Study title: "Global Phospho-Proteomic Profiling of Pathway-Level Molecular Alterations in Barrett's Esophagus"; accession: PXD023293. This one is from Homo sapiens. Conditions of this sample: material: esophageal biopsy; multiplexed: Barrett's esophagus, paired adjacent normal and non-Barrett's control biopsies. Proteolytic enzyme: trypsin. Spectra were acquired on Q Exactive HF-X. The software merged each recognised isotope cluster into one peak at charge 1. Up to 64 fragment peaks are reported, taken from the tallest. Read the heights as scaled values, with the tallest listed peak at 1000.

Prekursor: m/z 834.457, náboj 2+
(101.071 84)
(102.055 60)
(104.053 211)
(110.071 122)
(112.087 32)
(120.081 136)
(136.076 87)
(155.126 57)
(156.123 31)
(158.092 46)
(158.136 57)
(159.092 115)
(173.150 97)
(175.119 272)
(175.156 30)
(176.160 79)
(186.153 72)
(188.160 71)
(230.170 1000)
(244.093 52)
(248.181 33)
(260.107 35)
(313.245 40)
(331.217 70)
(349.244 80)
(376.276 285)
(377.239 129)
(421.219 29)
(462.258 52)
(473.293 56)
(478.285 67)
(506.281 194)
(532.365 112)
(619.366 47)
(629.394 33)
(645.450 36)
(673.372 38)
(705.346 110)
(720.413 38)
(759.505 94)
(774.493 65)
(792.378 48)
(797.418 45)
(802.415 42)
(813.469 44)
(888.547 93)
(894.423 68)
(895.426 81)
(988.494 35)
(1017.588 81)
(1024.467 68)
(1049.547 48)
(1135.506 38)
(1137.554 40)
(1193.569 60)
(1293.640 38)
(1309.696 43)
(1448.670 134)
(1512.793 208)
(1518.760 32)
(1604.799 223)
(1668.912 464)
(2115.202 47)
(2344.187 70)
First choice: [TMT6plex]-FEIC[Carbamidomethyl]DELGVK[TMT6plex] (very strong, 99%)
Modifications: a TMT 6/10/11-plex tag on the N-terminus, carbamidomethylation on C4 and a TMT 6/10/11-plex tag on K10
Chemical formula: C69[13C]8H124N14[15N]2O22S
Matched intensity: 37%
Organism: Homo sapiens
Measured neutral mass: 1666.899 Da
Cleavage: one end was not made by the enzyme
What each peak is: 102.06 immonium E, 120.08 immonium F, 230.17 cleaved tag, 349.24 a1, 376.28 y1, 377.24 b1, 478.29 a2, 506.28 b2, 532.37 y3, 619.37 b3, 645.45 y4, 774.49 y5, 894.42 b5, 1049.55 y7, 1193.57 b8